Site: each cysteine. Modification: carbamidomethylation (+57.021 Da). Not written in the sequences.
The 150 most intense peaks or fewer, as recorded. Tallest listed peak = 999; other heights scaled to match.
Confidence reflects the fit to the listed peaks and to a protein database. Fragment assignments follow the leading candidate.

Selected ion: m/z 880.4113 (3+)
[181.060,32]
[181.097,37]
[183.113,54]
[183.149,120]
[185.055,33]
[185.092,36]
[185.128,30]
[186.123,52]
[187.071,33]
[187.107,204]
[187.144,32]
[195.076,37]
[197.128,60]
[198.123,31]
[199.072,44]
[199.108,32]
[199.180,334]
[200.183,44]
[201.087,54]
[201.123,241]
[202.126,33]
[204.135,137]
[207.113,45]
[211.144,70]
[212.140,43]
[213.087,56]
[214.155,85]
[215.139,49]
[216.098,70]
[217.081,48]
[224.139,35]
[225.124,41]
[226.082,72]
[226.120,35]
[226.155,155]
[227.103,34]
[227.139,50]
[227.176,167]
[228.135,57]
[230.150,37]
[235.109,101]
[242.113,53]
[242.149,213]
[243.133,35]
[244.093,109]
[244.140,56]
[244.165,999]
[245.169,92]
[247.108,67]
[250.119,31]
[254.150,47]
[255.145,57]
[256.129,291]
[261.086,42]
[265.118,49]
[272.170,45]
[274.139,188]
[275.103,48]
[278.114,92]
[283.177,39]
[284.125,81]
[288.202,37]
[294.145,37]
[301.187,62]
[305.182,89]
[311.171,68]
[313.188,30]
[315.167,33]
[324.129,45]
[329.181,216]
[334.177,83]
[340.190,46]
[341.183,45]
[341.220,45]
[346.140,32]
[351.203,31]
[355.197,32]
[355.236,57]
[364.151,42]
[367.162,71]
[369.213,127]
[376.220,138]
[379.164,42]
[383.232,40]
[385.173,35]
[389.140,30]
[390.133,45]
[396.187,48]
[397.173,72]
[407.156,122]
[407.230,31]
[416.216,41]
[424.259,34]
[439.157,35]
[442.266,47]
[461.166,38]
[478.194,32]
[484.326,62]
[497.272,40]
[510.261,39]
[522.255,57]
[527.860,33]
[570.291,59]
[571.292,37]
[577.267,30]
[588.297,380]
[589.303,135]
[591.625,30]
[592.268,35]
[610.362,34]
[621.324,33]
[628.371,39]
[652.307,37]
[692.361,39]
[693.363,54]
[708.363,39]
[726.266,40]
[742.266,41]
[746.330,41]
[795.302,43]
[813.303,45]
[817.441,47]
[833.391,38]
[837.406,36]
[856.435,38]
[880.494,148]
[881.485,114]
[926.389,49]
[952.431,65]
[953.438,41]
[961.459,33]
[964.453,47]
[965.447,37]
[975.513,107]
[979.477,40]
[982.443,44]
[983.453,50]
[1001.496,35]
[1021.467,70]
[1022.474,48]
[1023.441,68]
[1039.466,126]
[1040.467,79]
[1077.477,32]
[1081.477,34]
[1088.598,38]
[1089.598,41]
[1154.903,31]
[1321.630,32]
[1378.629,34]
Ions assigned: no assignments
Rank 1: no peptide assigned
Precursor neutral mass: 2638.212 Da

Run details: The protein sample was treated with trypsin for digestion. Fragmentation | HCD.